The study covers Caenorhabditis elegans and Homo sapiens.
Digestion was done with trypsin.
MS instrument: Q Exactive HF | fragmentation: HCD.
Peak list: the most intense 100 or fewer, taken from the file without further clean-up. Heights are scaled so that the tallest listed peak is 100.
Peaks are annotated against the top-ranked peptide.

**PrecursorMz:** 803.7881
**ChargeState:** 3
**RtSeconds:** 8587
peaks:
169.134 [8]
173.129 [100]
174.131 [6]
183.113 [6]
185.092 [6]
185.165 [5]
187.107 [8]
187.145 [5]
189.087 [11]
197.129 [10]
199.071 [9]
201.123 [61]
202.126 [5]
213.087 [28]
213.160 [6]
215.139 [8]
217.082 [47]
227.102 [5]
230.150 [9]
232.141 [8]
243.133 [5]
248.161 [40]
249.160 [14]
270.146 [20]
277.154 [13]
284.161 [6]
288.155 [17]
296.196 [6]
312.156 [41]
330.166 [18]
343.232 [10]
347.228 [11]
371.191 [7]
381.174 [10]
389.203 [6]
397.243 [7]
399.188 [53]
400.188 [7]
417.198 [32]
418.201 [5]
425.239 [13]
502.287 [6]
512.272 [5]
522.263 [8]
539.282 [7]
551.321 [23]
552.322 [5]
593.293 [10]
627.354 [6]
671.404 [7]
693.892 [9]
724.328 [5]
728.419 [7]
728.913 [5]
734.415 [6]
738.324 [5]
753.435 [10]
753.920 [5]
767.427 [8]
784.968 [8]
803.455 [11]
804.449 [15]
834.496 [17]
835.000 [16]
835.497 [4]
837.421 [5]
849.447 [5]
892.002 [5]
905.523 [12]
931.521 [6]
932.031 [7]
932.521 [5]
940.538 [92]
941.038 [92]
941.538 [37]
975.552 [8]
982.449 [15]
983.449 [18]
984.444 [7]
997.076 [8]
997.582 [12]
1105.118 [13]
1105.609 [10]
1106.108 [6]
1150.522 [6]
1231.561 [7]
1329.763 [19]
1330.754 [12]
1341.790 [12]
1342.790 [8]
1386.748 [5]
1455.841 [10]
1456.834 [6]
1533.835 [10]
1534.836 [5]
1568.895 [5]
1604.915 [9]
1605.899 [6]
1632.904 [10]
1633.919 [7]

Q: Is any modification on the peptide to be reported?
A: None to report.

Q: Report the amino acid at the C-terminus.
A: Lysine [K].

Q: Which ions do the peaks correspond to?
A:
y2	248.161
y3	347.228
y5	551.321
y9	975.552
y12	1341.790
y12^2	671.404
y13	1455.841
y13^2	728.419
y14	1568.895
y14^2	784.968
y15^2	834.496
y16^2	892.002
y17^2	940.538
y18^2	997.076
y20^2	1105.118
b2	201.123
b3	288.155
b4	417.198
y2-18	230.150
y17-18^2	931.521
y17-17^2	932.031
b2-18	183.113
b3-18	270.146
b4-18	399.188
b5-18	512.272
a2	173.129
a4	389.203
internal PV-28	169.134
internal PD-28	185.092
internal VI-28	185.165
internal SE-28	189.087
internal PV	197.129
internal SE-18	199.071
internal PD	213.087
internal VI	213.160
internal EI-28	215.139
internal SE	217.082
internal EI	243.133
internal PDV	312.156
internal ISE	330.166
internal IPDV	425.239
internal PDVIN	539.282
a2 13C	174.131
b2 13C	202.126
b4-18 13C	400.188
b4 13C	418.201
y5 13C	552.322
y15^2 13C	835.000
y15^2 13C2	835.497
y17^2 13C	941.038
y17^2 13C2	941.538
y18^2 13C	997.582
y12 13C	1342.790
y13 13C	1456.834

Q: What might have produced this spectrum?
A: SISEIPDVINPLRPVLDGFVTK
Confidence: confident, 99%

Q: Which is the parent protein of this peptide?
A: Farnesyl pyrophosphate synthase (fdps-1, O62336, Caenorhabditis elegans), residues 325 to 346.